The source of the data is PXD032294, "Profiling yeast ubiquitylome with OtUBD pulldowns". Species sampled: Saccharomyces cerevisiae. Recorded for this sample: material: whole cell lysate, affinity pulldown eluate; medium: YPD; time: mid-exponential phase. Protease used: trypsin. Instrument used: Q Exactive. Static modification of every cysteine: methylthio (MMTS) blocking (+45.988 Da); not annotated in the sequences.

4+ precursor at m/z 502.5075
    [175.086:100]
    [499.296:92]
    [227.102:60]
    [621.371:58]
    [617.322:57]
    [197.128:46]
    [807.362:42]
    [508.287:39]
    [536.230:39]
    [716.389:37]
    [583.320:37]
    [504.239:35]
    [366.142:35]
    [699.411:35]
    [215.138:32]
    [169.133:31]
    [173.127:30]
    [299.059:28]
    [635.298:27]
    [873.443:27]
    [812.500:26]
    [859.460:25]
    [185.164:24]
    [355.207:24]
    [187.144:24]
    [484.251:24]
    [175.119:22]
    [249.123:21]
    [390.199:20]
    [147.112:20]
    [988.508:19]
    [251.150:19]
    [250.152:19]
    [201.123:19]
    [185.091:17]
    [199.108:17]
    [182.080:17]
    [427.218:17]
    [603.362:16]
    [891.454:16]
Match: KEDYVSPSLEYLVEHAK (0.99)
Modified residues: none | Theoretical neutral mass: 2005.9997 Da | Mass error: +0.6 ppm | Cleavages seen: 8 of 16 | Organism: Saccharomyces cerevisiae | Measured neutral mass: 2006.001 Da
Identified fragments:
147.112  y1
355.207  y3
484.251  y4
583.320  y5
859.460  y7
988.508  y8
536.230  b4
635.298  b5
201.123  y2-NH3